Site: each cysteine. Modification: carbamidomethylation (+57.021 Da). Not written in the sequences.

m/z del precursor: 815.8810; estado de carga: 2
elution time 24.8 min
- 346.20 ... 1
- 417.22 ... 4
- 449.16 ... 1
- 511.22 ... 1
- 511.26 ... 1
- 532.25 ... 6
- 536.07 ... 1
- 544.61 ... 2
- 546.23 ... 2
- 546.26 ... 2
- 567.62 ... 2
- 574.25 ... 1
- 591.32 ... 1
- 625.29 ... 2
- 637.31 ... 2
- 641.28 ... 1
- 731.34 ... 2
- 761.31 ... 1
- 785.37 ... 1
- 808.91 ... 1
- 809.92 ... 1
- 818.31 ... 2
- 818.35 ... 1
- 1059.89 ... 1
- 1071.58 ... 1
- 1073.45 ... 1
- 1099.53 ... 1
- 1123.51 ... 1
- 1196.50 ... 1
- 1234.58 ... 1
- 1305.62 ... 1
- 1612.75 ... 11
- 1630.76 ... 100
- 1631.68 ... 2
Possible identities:
- HTSAIDQFQAN(+0.98)GANR (confidence 85%)
Modified residues: deamidation on N11 | Formula: C67H103N23O25 | Calculated mass: 1629.7495 Da | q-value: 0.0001 | Organism: Flavobacterium johnsoniae | Observed mass: 1629.747 Da | Order not fixed by the main ion series: H1-S3, I5-D6, Q7-F8, Q9-A10, G12-R15
Peak identities:
- y4, 417.22
- y5, 532.25
- b6, 625.29
- y7, 731.34
- b10, 1099.53
- y11, 1234.58
- y12, 1305.62
- precursor, 1630.76

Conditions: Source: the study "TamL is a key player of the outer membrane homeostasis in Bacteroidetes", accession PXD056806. Organism of origin: Flavobacterium johnsoniae. Experimental condition: medium: CYE medium. The sample was digested using trypsin. Mass spectrometer: timsTOF Pro.